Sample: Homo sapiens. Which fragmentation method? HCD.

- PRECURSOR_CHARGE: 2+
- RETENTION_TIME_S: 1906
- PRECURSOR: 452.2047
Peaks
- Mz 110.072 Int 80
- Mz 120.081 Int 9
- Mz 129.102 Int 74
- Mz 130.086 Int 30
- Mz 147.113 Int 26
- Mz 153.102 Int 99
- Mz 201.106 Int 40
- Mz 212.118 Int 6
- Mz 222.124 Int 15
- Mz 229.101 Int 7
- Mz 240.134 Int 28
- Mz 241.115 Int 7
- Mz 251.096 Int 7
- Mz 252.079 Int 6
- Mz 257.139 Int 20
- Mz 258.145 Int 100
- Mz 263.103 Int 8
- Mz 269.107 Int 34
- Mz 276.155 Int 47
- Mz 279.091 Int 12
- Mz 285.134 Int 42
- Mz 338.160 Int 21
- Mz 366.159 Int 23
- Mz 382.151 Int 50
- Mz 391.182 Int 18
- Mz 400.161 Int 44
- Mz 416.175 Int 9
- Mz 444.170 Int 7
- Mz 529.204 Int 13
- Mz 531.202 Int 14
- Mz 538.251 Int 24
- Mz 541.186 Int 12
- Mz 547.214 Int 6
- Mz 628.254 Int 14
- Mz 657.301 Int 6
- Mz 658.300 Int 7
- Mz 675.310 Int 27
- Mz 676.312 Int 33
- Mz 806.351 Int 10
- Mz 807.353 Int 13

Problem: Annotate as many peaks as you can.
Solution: {"147.113": "y1", "276.155": "y2", "391.182": "y3", "538.251": "y4", "675.310": "y5", "338.160": "y5²⁺", "806.351": "y6", "229.101": "b2", "366.159": "b3", "628.254": "b5", "129.102": "y1-H2O", "130.086": "y1-NH3", "258.145": "y2-H2O", "657.301": "y5-H2O", "201.106": "a2", "257.139": "int. HF-CO", "263.103": "int. FD", "269.107": "int. MH", "285.134": "int. HF", "400.161": "int. HFD", "416.175": "int. MHF", "529.204": "int. HFDE", "531.202": "int. MHFD", "110.072": "immonium H", "120.081": "immonium F"}

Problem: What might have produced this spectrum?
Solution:
#1 PMHFDEK (confident, 99%)